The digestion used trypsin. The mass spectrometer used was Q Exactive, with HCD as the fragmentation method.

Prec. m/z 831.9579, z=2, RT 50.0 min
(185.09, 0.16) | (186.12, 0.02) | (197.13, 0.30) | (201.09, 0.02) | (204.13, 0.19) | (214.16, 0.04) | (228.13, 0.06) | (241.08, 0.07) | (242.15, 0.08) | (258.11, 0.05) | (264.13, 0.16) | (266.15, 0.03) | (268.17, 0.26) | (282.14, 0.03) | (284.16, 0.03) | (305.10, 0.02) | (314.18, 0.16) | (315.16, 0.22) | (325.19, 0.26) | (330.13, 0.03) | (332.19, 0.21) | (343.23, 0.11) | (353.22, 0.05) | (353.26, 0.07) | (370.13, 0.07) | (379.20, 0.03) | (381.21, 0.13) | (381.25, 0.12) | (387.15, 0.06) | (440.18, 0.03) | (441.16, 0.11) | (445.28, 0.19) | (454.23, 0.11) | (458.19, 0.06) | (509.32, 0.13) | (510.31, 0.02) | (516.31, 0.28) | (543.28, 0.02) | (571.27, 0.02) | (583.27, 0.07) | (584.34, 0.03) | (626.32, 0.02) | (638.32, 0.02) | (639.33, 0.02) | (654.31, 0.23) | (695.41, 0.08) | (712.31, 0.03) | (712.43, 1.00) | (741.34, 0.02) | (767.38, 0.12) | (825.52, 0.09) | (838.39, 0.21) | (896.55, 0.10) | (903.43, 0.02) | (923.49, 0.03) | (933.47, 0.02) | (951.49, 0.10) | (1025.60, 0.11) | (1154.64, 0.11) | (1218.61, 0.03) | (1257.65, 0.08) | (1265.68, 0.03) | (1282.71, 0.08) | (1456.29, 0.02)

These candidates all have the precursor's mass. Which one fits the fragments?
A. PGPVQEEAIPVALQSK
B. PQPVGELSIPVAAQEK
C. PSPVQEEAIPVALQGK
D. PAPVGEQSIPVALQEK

Answer: C
Totals of matched b and y ions: 0 for A, 0 for B, 16 for C and 1 for D.

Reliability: 0.99
Labelled peaks: {"185.09": "b2", "186.12": "y2-H2O", "197.13": "internal-PV", "201.09": "internal-EA", "204.13": "y2", "214.16": "internal-LQ-CO", "228.13": "internal-VQ", "242.15": "internal-LQ", "258.11": "internal-QE", "264.13": "b3-H2O", "266.15": "internal-SPV-H2O", "268.17": "internal-PVA", "282.14": "b3", "284.16": "internal-SPV", "314.18": "y3-H2O", "315.16": "y3-NH3", "325.19": "internal-PVQ", "330.13": "internal-EEA", "332.19": "y3", "353.22": "a4", "381.21": "b4", "387.15": "internal-QEE", "445.28": "y4", "454.23": "internal-PVQE", "458.19": "internal-QEEA", "516.31": "y5", "583.27": "internal-PVQEE", "638.32": "b6", "654.31": "internal-PVQEEA", "695.41": "y7-NH3", "712.43": "y7", "825.52": "y8", "838.39": "b8", "896.55": "y9", "923.49": "a9", "933.47": "b9-H2O", "951.49": "b9", "1025.60": "y10", "1154.64": "y11", "1265.68": "y12-NH3", "1282.71": "y12"}